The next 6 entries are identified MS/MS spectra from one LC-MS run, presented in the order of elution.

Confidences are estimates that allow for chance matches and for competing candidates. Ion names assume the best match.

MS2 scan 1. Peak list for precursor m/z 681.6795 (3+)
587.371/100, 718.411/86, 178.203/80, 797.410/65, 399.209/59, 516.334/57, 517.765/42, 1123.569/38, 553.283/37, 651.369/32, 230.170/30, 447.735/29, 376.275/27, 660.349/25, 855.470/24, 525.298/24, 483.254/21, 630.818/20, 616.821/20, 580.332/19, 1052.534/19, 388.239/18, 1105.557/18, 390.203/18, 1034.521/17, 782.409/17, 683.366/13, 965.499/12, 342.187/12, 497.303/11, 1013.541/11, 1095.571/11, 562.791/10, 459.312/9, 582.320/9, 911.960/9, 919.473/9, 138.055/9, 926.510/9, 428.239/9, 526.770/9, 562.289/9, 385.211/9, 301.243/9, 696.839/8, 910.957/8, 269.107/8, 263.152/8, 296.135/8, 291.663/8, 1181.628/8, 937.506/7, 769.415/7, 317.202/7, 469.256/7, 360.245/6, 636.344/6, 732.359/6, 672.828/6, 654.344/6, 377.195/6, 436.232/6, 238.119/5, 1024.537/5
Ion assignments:
587.371 y4-CH4SO
718.411 y5-CH4SO
797.410 b6
399.209 b6^2
516.334 y3-CH4SO
517.765 b9-H2O^2
1123.569 b10
553.283 b10-H2O^2
651.369 y4
230.170 whole tag
447.735 b7^2
376.275 y1
855.470 y6-CH4SO
525.298 b3
483.254 b8^2
630.818 b11^2
580.332 y3
1052.534 b9
388.239 b2
1105.557 b10-H2O
390.203 b6-H2O^2
1034.521 b9-H2O
782.409 y5
683.366 b5
965.499 b8
342.187 b5^2
497.303 a3
1013.541 y8-CH4SO
1095.571 a10
562.791 b10^2 13C
459.312 y2-CH4SO
582.320 b4
919.473 y6
926.510 y7-CH4SO
526.770 b9^2
562.289 b10^2
269.107 internal HM
263.152 b3^2
296.135 internal HGT
291.663 b4^2
1181.628 y10-CH4SO
937.506 a8
769.415 a6
317.202 b1
360.245 a2
1024.537 a9
Candidates:
- (tmt)-SAHGTNPASAHMAGM(ox)K(tmt) via the M+1 peak (prob. 0.90)
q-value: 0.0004; Protein match: Glycine dehydrogenase (decarboxylating), mitochondrial (Gldc, Q91W43); Stretches of unproven order: G14-M15

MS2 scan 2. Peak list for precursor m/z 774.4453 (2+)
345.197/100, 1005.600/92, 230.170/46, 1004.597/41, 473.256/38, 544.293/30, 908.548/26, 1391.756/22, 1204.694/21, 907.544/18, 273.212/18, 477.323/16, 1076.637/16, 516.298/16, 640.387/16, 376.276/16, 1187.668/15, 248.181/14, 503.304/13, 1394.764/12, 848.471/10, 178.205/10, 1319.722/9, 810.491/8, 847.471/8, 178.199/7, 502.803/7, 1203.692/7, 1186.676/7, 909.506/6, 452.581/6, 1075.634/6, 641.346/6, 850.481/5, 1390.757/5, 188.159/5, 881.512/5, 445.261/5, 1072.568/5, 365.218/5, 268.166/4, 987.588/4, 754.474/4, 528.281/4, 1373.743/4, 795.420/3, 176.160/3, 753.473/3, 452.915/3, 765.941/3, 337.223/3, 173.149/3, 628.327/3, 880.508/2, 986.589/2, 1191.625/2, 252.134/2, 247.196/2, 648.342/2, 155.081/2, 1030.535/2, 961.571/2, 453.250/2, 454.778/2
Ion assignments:
345.197 b1
230.170 whole tag
1004.597 y7
473.256 b2
544.293 b3
907.544 y6
477.323 y2
516.298 a3
640.387 y3
376.276 y1
810.491 y5
502.803 y7^2
1203.692 y9
1186.676 y9-NH3
1075.634 y8
641.346 b4
445.261 a2
365.218 internal PPGL
268.166 internal PGL
528.281 internal PPGLY
795.420 b6
753.473 y4
986.589 y7-H2O
252.134 internal PPG
155.081 internal PG
Candidates:
- (tmt)-N(deam)QAPPGLYTK(tmt) (prob. 0.99)
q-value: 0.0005; Protein match: Argininosuccinate synthase (Ass1, P16460); Stretches of unproven order: none

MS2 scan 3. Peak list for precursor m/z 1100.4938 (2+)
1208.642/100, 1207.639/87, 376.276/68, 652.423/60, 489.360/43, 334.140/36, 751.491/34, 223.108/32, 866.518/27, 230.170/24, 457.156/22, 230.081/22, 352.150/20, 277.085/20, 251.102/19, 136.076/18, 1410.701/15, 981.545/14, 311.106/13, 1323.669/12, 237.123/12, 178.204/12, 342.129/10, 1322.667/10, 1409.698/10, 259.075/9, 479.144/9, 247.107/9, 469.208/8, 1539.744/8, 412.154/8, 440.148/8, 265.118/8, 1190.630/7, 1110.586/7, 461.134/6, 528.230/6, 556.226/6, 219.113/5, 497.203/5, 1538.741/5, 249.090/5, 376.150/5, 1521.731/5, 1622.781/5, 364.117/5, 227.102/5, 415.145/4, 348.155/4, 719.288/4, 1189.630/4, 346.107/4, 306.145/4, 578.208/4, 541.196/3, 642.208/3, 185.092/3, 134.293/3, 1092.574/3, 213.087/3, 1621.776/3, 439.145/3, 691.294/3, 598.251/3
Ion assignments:
1208.642 y8 13C
1207.639 y8
376.276 y1
652.423 y3
489.360 y2
334.140 b3-H2O
751.491 y4
223.108 a2
866.518 y5
230.170 whole tag
457.156 internal DPED
352.150 b3
277.085 internal M(ox)E
251.102 b2
136.076 immonium Y
1410.701 y10 13C
981.545 y6
311.106 internal YM(ox)
1323.669 y9 13C
237.123 internal YT-CO
342.129 internal DPE
1322.667 y9
1409.698 y10
259.075 internal M(ox)E-H2O
479.144 internal M(ox)ESD
247.107 internal YT-H2O
1539.744 y11 13C
412.154 internal TYM(ox)
440.148 internal YM(ox)E
265.118 internal YT
1110.586 y7
556.226 internal PEDDV
497.203 b4-H2O
1538.741 y11
249.090 internal M(ox)E-CO
1622.781 y12-CH4SO 13C
364.117 internal M(ox)ES
227.102 internal PE
719.288 internal PEDDVY
1189.630 y8-H2O
346.107 internal M(ox)ES-H2O
541.196 internal TYM(ox)E
185.092 internal DP-CO
1092.574 y7-H2O
213.087 internal DP
1621.776 y12-CH4SO
598.251 b5-CH4SO
Candidates:
- SYTYM(ox)ESDPEDDVYLK(tmt) (prob. 0.99)
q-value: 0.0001; Protein match: Large ribosomal subunit protein uL1m (Mrpl1, Q99N96); Stretches of unproven order: S1-Y2, Y4-M5

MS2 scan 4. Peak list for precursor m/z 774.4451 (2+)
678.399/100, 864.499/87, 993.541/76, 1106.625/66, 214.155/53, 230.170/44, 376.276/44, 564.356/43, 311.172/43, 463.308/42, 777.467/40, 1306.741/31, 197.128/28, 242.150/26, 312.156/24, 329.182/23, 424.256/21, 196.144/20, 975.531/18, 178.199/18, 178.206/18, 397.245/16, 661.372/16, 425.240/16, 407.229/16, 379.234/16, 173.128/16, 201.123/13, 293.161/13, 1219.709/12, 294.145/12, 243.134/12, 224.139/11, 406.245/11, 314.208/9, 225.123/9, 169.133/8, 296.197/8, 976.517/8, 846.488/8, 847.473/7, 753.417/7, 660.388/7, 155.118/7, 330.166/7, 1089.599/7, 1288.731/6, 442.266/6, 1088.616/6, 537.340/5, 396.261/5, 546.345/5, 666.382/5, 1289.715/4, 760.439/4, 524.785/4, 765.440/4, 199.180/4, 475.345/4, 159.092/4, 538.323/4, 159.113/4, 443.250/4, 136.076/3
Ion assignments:
678.399 y4
864.499 y6
993.541 y7
1106.625 y8
214.155 a2
230.170 whole tag
376.276 y1
564.356 y3
311.172 b3-H2O
463.308 y2
777.467 y5
1306.741 y10
242.150 b2
312.156 b3-NH3
329.182 b3
424.256 b4-H2O
975.531 y7-H2O
661.372 y4-NH3
425.240 b4-NH3
173.128 internal IS-CO
201.123 internal IS
1219.709 y9
243.134 internal LE
224.139 b2-H2O
314.208 internal ISI
225.123 b2-NH3
296.197 internal ISI-H2O
976.517 y7-NH3
846.488 y6-H2O
847.473 y6-NH3
753.417 b7-H2O
660.388 y4-H2O
330.166 internal LES
1089.599 y8-NH3
1288.731 y10-H2O
442.266 b4
1088.616 y8-H2O
537.340 b5-H2O
546.345 y3-H2O
666.382 b6-H2O
1289.715 y10-NH3
760.439 y5-NH3
765.440 precursor-H2O^2
538.323 b5-NH3
443.250 internal SILE
Candidates:
- QISILESVNTSK(tmt) (prob. 0.99)
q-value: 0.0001; Protein match: E3 UFM1-protein ligase 1 (Ufl1, Q8CCJ3); Stretches of unproven order: Q1-I2

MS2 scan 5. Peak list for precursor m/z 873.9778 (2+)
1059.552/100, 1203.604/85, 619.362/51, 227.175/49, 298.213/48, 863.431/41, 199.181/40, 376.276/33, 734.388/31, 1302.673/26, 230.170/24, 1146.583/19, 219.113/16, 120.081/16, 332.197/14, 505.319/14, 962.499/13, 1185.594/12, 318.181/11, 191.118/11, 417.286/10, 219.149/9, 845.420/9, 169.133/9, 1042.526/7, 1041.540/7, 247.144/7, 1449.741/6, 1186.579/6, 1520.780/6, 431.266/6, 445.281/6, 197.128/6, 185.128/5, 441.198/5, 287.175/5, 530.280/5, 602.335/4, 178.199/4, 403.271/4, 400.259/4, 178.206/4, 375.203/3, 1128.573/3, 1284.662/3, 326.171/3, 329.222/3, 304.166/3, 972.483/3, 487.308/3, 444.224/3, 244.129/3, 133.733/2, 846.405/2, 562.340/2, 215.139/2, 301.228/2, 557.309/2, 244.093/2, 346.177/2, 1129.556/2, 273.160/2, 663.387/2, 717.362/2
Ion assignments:
1059.552 y7
1203.604 y9
619.362 y3
227.175 b2
298.213 b3
863.431 y5
199.181 a2
376.276 y1
734.388 y4
1302.673 y10
230.170 whole tag
1146.583 y8
219.113 internal AF
120.081 immonium F
332.197 internal IAF
505.319 y2
962.499 y6
1185.594 y9-H2O
318.181 internal AFV
191.118 internal AF-CO
417.286 a4
219.149 internal FV-CO
845.420 y5-H2O
169.133 internal PV-CO
1042.526 y7-NH3
1041.540 y7-H2O
247.144 internal FV
1449.741 y11
1186.579 y9-NH3
1520.780 y12
431.266 internal IAFV
445.281 b4
197.128 internal PV
185.128 internal IA
441.198 internal PVED
530.280 y7^2
602.335 y3-NH3
375.203 internal AFVG
1284.662 y10-H2O
326.171 internal PVE
304.166 internal FVG
487.308 y2-H2O
244.129 internal VGS
846.405 y5-NH3
244.093 internal NE
1129.556 y8-NH3
717.362 y4-NH3
Candidates:
- IIAFVGSPVEDNEK(tmt) (prob. 0.99)
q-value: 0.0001; Protein match: 26S proteasome non-ATPase regulatory subunit 4 (Psmd4, O35226); Stretches of unproven order: none

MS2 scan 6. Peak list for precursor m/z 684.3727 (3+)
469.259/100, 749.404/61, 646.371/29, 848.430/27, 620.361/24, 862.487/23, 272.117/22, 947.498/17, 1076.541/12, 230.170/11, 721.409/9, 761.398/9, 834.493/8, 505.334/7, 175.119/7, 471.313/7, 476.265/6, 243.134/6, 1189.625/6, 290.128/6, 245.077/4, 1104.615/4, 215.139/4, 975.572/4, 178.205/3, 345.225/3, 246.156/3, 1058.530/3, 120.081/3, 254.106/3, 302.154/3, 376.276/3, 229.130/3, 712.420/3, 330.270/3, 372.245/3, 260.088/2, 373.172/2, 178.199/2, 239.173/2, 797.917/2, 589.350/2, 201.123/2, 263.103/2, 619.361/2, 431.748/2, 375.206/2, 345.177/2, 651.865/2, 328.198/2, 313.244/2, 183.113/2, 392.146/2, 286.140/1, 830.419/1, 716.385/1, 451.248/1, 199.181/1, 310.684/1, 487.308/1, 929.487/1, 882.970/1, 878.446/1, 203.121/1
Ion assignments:
749.404 b4
646.371 y6
848.430 y8
620.361 b3
862.487 b5
947.498 y9
1076.541 y10
230.170 whole tag
721.409 a4
761.398 y7
834.493 a5
505.334 b2
175.119 y1
476.265 y4
243.134 internal EI
1189.625 y11
245.077 internal DE
1104.615 b7
215.139 internal EI-CO
975.572 b6
345.225 y3
246.156 y2
1058.530 y10-H2O
120.081 immonium F
302.154 internal GIM
229.130 y2-NH3
330.270 a1
260.088 internal SDG
373.172 internal SDGI
589.350 y5
263.103 internal FD
431.748 b5^2
375.206 b4^2
651.865 y12^2
328.198 y3-NH3
392.146 internal FDE
286.140 internal DGI
830.419 y8-H2O
716.385 y13^2
310.684 b3^2
929.487 y9-H2O
Candidates:
- K(tmt)FDEILEVSDGIMVAR (prob. 0.98)
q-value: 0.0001; Protein match: Pyruvate kinase (Pklr, G3X925); Stretches of unproven order: K1-F2

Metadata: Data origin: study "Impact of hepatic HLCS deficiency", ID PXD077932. In terms of species, the sample is from Mus musculus. The sample: run type: fraction series; material: liver; genotype: Hlcs floxed; time: 24 h fasted; tmt mix: eGFP-injected control and iCre-injected Hlcs liver knockout; fraction: 1. Digest: trypsin. Instrument: Orbitrap Fusion Lumos (fragmentation by HCD).